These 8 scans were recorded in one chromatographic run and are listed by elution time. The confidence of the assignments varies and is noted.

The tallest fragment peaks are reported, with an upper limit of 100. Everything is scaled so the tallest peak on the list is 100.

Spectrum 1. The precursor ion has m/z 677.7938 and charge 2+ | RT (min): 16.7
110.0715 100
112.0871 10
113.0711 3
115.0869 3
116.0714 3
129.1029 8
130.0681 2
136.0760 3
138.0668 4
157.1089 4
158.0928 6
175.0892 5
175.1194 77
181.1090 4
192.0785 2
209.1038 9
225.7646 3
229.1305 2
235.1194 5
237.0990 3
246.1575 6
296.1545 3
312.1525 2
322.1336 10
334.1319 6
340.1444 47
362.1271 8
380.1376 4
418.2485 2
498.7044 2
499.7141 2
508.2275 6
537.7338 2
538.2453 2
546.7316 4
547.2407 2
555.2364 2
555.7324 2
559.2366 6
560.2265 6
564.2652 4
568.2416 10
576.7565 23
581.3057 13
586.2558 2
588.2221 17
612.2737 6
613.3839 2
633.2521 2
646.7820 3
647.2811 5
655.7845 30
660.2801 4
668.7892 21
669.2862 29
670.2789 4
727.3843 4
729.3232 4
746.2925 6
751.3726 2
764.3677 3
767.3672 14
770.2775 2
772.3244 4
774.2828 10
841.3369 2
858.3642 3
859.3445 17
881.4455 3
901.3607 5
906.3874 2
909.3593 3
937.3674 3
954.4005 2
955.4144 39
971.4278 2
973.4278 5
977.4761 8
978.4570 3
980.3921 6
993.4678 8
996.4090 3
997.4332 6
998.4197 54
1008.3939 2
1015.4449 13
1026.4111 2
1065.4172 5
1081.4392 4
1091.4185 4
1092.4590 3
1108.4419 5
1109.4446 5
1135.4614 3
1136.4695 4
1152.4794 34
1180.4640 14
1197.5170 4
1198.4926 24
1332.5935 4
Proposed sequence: MAHPEGEYATAR, carrying a sodium ion in place of a proton (+21.982 Da) at an undetermined site
Confidence: 90%
Competing matches: n/a
Peak assignments: H immonium at 110.0715, R-NH3 immonium at 112.0871, Y immonium at 136.0760, y1-H2O at 157.1089, y1-NH3 at 158.0928, a2 at 175.0892, y1 at 175.1194, int. AH-CO at 181.1090, int. AH at 209.1038, y2-NH3 at 229.1305, int. HP at 235.1194, y2 at 246.1575, a3 at 312.1525, b3-H2O at 322.1336, b3 at 340.1444, y4 at 418.2485, y9-NH3^2 at 499.7141, y9^2 at 508.2275, a5 at 560.2265, y10-NH3^2 at 568.2416, y10^2 at 576.7565, y5 at 581.3057, b5 at 588.2221, y11^2 at 612.2737, prec-H2O^2 at 668.7892, prec-NH3^2 at 669.2862, a7 at 746.2925, y7 at 767.3672, b7 at 774.2828, y8-NH3 at 901.3607, a9 at 980.3921, y9-H2O at 997.4332, y9-NH3 at 998.4197, b9 at 1008.3939, y9 at 1015.4449, a10 at 1081.4392, b10-H2O at 1091.4185, b10 at 1109.4446, y10-NH3 at 1135.4614, y10-NH3 13C at 1136.4695, a11 at 1152.4794, b11 at 1180.4640

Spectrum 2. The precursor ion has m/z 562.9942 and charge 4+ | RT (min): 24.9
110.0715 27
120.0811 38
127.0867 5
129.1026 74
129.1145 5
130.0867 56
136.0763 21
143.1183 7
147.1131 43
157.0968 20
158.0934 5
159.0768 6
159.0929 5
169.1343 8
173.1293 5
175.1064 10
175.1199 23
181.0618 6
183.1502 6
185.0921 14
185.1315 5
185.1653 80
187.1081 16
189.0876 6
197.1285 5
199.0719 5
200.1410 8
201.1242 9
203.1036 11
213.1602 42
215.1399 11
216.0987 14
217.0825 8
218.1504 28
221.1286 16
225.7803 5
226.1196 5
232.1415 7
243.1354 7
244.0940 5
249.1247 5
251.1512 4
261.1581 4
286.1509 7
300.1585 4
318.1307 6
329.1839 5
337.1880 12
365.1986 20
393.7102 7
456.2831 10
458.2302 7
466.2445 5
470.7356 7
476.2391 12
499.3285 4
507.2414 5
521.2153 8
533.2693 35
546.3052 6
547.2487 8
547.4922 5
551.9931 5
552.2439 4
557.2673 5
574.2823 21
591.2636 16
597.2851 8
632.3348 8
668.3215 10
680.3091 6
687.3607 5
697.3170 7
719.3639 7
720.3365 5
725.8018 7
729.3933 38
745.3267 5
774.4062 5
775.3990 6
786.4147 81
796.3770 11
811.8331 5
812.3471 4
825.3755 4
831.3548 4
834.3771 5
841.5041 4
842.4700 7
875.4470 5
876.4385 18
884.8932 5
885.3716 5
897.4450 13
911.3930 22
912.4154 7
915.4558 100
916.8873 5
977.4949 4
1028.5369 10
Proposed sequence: TTDVTGNVTNIM[+15.9949]NDKDEEAK and a calcium ion in place of two protons (+37.947 Da), position not fixed by the fragments
Confidence: 40%
Competing matches: n/a
Peak assignments: y1-H2O at 129.1026, y1-NH3 at 130.0867, y1 at 147.1131, a2 at 175.1064, b2-H2O at 185.0921, y2-H2O at 200.1410, y2-NH3 at 201.1242, b2 at 203.1036, y2 at 218.1504, b3 at 318.1307, y3-H2O at 329.1839, y4-H2O at 458.2302, y4 at 476.2391, y5 at 591.2636, y6 at 719.3639, y16-CH4SO^2 at 884.8932, y16^2 at 916.8873

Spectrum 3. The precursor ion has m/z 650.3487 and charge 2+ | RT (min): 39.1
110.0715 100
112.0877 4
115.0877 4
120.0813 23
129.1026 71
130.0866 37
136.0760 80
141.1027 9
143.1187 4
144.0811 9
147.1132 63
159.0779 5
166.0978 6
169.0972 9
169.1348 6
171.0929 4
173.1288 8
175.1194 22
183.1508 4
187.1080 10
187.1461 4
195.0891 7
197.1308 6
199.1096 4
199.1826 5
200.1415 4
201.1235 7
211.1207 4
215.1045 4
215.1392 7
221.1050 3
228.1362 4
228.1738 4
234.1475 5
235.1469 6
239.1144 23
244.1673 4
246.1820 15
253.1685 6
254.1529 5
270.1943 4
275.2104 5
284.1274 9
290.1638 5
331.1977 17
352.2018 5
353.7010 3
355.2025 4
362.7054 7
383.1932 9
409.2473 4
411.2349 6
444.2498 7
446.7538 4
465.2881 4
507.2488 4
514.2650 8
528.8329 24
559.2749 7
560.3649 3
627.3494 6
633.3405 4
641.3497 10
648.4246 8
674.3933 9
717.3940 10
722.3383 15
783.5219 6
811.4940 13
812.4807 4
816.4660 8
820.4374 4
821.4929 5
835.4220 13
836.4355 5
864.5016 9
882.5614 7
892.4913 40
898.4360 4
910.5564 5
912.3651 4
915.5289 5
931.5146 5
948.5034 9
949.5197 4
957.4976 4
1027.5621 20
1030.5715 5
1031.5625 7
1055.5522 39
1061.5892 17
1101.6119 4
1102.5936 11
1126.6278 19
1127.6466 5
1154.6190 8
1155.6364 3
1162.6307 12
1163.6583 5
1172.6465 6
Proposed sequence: HTLIIYD[-18.0106]DLSK
Confidence: 45%
Competing matches: HTLIIYDD[-18.0106]LSK (40%); HTLIIYDDLS[-18.0106]K (5%)
Peak assignments under the best match: H immonium at 110.0715, y1-H2O at 129.1026, y1-NH3 at 130.0866, Y immonium at 136.0760, y1 at 147.1132, a2 at 211.1207, b2-H2O at 221.1050, y2 at 234.1475, b2 at 239.1144, b3 at 352.2018, y4-H2O at 444.2498, b4 at 465.2881, y5 at 559.2749, b5-H2O at 560.3649, prec-H2O^2 at 641.3497, y6 at 722.3383, b7-H2O at 820.4374, y7 at 835.4220, y8 at 948.5034, y9 at 1061.5892, y10 at 1162.6307

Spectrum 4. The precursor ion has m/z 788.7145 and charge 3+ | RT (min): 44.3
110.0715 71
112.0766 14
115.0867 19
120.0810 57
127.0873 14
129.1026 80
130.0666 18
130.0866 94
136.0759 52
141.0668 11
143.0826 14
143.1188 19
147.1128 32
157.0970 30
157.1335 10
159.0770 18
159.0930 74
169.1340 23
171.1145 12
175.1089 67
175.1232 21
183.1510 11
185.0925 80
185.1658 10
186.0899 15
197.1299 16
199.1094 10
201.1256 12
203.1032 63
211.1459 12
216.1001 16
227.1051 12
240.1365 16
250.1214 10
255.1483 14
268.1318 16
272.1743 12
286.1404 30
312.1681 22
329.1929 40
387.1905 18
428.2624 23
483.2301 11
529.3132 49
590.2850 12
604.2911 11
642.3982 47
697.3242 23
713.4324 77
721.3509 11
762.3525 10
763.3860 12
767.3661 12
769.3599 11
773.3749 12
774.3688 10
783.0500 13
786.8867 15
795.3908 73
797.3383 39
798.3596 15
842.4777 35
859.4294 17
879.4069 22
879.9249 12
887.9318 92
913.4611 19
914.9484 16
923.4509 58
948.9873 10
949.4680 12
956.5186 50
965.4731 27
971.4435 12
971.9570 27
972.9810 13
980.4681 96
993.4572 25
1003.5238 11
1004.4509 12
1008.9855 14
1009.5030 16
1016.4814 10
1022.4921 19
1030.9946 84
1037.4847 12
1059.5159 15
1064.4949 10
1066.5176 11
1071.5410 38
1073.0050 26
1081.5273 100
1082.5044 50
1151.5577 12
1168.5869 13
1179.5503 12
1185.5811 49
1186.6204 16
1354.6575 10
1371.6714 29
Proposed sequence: not identified

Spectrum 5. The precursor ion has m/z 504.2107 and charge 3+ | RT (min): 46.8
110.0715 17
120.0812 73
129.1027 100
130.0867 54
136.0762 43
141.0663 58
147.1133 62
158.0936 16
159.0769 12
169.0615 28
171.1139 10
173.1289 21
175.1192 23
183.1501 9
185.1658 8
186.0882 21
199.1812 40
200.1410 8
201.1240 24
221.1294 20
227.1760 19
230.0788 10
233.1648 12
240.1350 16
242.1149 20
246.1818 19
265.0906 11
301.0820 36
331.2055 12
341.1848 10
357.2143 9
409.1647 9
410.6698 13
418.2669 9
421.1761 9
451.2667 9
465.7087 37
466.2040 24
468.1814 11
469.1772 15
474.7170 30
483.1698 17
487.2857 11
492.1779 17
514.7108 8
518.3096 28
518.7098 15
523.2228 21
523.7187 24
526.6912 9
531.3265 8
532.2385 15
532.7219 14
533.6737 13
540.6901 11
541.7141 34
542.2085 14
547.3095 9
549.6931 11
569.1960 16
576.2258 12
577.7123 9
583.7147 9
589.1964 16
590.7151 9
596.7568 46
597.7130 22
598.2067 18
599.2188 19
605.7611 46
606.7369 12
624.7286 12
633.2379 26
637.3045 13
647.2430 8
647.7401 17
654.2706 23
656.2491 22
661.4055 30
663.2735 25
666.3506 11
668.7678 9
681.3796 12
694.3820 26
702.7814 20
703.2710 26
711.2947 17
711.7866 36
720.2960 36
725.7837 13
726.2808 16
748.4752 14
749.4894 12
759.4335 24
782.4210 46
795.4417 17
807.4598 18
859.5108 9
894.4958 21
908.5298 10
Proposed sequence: ANDFDLMYEQVK and a calcium ion in place of two protons (+37.947 Da), position not fixed by the fragments
Confidence: 90%
Competing matches: n/a
Peak assignments: F immonium at 120.0812, y1-H2O at 129.1027, y1-NH3 at 130.0867, Y immonium at 136.0762, y1 at 147.1133, a2 at 158.0936, b2-NH3 at 169.0615, b2 at 186.0882, y2 at 246.1818, y3-NH3 at 357.2143, int. YEQ at 421.1761, y8-H2O^2 at 523.2228, y8-NH3^2 at 523.7187, y9-H2O^2 at 596.7568, y9^2 at 605.7611, y10-H2O^2 at 654.2706, y10^2 at 663.2735, y5 at 666.3506, y11-H2O^2 at 711.2947, y11-NH3^2 at 711.7866, y11^2 at 720.2960

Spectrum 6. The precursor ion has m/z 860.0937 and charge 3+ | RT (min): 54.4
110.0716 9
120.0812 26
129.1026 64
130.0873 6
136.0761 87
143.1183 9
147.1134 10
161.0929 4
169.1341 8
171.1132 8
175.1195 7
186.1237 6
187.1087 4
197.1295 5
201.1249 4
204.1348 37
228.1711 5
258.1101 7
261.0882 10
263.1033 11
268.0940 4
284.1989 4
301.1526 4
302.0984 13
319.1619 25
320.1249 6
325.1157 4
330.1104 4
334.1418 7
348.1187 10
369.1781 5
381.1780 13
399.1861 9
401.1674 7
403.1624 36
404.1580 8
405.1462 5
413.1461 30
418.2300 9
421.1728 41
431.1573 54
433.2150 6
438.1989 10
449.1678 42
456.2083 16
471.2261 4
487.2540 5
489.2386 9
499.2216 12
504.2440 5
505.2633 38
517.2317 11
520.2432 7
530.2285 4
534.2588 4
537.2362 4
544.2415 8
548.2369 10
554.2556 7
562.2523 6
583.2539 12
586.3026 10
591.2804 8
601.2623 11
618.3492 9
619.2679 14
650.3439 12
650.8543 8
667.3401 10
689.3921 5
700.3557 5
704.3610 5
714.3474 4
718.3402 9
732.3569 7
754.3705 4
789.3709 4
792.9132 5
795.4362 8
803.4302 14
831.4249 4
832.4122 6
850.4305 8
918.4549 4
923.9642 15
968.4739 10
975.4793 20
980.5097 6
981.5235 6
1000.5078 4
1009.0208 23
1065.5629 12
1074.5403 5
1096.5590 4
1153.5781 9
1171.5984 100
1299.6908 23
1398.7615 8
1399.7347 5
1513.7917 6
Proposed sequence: YD[-18.0106]STLGIFDADVKPVGDNAISVDGK
Confidence: 80%
Competing matches: YDS[-18.0106]TLGIFDADVKPVGDNAISVDGK (10%)
Peak assignments under the best match: F immonium at 120.0812, y1-H2O at 129.1026, y1-NH3 at 130.0873, Y immonium at 136.0761, int. LG-CO at 143.1183, y1 at 147.1134, int. PV-CO at 169.1341, int. LG at 171.1132, y2-H2O at 186.1237, y2-NH3 at 187.1087, int. PV at 197.1295, int. IS at 201.1249, y2 at 204.1348, int. VK at 228.1711, b2 at 261.0882, int. FD at 263.1033, int. LGI at 284.1989, y3-H2O at 301.1526, int. DAD at 302.0984, y3 at 319.1619, a3 at 320.1249, b3-H2O at 330.1104, int. FDA at 334.1418, b3 at 348.1187, int. PVGD at 369.1781, int. D[-18.0106]STL at 399.1861, int. DADV at 401.1674, y4 at 418.2300, a4 at 421.1728, b4-H2O at 431.1573, b4 at 449.1678, y5-H2O at 487.2540, y5 at 505.2633, a5 at 534.2588, b5-H2O at 544.2415, int. PVGDNA at 554.2556, b5 at 562.2523, y12^2 at 586.3026, a6 at 591.2804, b6-H2O at 601.2623, y6 at 618.3492, b6 at 619.2679, y13^2 at 650.3439, y7 at 689.3921, a7 at 704.3610, b7-H2O at 714.3474, b7 at 732.3569, y16^2 at 792.9132, y8 at 803.4302, y17^2 at 850.4305, y9 at 918.4549, y18^2 at 923.9642, y10 at 975.4793, y19^2 at 980.5097, y20-NH3^2 at 1000.5078, y20^2 at 1009.0208, y21^2 at 1065.5629, y11 at 1074.5403, y12-H2O at 1153.5781, y12 at 1171.5984, y13 at 1299.6908, y14 at 1398.7615, y15 at 1513.7917

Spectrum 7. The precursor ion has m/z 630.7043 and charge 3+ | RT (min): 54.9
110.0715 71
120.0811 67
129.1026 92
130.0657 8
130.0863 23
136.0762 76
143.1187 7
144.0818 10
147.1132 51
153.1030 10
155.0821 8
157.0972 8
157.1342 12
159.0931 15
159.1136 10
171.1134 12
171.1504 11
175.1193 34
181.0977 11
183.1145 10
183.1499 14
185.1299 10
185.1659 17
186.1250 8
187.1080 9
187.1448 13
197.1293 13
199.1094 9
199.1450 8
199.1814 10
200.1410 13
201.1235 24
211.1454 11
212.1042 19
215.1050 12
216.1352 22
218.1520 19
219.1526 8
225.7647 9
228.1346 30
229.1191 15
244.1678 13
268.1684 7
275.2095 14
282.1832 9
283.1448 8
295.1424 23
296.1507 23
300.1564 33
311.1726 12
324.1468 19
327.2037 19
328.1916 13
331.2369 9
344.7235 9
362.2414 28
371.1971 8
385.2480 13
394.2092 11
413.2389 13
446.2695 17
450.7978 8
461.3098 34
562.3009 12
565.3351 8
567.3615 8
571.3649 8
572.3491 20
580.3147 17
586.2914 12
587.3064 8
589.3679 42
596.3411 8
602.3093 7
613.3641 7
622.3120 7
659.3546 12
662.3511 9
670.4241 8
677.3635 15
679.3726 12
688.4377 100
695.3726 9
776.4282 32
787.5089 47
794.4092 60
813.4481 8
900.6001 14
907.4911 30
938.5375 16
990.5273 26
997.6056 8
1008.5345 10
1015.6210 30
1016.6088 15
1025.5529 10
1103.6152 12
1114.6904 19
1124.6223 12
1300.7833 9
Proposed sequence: VPT[-18.0106]PNVSVVDLVVQVSKK
Confidence: 75%
Competing matches: VPTPNVS[-18.0106]VVDLVVQVSKK (10%)
Peak assignments under the best match: y1-H2O at 129.1026, y1-NH3 at 130.0863, y1 at 147.1132, b2 at 197.1293, y2 at 275.2095, int. T[-18.0106]PN at 295.1424, int. PNV at 311.1726, int. VVQ at 327.2037, y6^2 at 344.7235, y3 at 362.2414, y7-H2O^2 at 385.2480, int. T[-18.0106]PNV at 394.2092, y8^2 at 450.7978, y4 at 461.3098, y16^3 at 565.3351, y5-H2O at 571.3649, y5-NH3 at 572.3491, y5 at 589.3679, int. PNVSVV at 596.3411, b7-H2O at 659.3546, y6-H2O at 670.4241, b7 at 677.3635, y6 at 688.4377, b8 at 776.4282, y7 at 787.5089, y8 at 900.6001, b10 at 990.5273, y9-H2O at 997.6056, y9 at 1015.6210, b11 at 1103.6152, y10 at 1114.6904, y12 at 1300.7833

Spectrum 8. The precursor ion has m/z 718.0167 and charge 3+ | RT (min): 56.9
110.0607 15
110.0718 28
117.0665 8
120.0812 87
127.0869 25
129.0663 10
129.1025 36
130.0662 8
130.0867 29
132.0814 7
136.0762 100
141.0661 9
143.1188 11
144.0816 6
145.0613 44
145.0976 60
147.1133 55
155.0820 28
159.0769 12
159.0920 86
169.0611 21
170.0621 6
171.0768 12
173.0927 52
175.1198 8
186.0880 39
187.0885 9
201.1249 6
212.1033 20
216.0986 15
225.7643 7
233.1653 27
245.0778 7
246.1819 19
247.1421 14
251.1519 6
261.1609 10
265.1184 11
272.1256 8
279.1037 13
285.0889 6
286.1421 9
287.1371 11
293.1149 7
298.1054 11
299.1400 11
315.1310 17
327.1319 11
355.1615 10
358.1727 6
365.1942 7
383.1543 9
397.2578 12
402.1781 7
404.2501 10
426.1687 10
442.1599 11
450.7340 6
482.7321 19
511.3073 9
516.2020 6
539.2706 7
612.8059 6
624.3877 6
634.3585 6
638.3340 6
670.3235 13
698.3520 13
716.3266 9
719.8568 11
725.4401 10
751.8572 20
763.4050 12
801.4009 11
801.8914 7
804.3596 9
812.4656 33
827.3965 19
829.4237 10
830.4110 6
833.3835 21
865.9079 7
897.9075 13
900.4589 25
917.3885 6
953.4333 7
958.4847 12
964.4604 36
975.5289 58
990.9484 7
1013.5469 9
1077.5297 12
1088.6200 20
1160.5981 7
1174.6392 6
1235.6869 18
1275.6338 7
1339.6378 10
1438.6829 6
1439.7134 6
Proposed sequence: SGAWDEN[+0.9840]GVFIYSTLNHIK
Confidence: 90%
Competing matches: n/a
Peak assignments: H immonium at 110.0718, a2 at 117.0665, F immonium at 120.0812, y1-H2O at 129.1025, y1-NH3 at 130.0867, Y immonium at 136.0762, b2 at 145.0613, y1 at 147.1133, W immonium at 159.0920, b3 at 216.0986, int. N[+0.9840]GV at 272.1256, int. LNH at 365.1942, y3 at 397.2578, b4 at 402.1781, y4 at 511.3073, y5 at 624.3877, y6 at 725.4401, y7 at 812.4656, y8 at 975.5289, y9 at 1088.6200, y10 at 1235.6869

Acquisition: Taxonomy: Triticum aestivum. Protoplasts harvested 16 h after transfection, lysed, immunoprecipitated on beads, glycine elution; SDS lysis, overnight trypsin digestion, C18 desalting; nanoLC (Easy nLC) Q Exactive LC-MS/MS, data-dependent acquisition. Sample details: material: protoplasts; genotype: transient expression of TaSGT1-GFP; treatment: bait TaSGT1-GFP; time: 16 h after transfection; extract: immunoprecipitation eluate. Protease for the digest: trypsin. The experiment used HCD for fragmentation.